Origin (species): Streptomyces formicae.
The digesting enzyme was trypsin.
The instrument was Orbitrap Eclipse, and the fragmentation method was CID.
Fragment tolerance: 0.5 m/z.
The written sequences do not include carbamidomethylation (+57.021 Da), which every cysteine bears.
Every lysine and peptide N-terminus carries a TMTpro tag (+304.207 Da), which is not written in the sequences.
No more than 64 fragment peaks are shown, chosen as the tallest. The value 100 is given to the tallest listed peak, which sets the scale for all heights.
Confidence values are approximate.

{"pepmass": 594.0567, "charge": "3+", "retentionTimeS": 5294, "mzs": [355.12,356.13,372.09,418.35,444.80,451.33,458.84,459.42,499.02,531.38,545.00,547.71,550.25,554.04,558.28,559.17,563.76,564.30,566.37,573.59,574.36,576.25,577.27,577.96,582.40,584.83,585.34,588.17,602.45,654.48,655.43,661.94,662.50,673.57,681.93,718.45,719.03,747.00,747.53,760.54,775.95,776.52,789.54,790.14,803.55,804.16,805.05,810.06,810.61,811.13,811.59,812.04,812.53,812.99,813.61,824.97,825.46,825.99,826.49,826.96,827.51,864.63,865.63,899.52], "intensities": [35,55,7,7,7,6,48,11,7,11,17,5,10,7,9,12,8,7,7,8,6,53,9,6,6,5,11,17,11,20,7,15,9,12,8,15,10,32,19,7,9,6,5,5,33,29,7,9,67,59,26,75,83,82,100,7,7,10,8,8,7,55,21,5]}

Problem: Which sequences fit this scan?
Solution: LLAASRPLPVLGLR (confidence 0.99)

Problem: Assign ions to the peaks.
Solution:
mz,ion
864.63,y8
458.84,b6^2
803.55,b13^2
747.00,b12^2
865.63,y8 M+1
654.48,y6
588.17,precursor-H2O^3
718.45,b11^2
661.94,b10^2
673.57,b4
531.38,b2
602.45,b3
681.93,y13^2
760.54,b5
418.35,b1

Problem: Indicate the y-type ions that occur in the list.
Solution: y6, y8 and y13.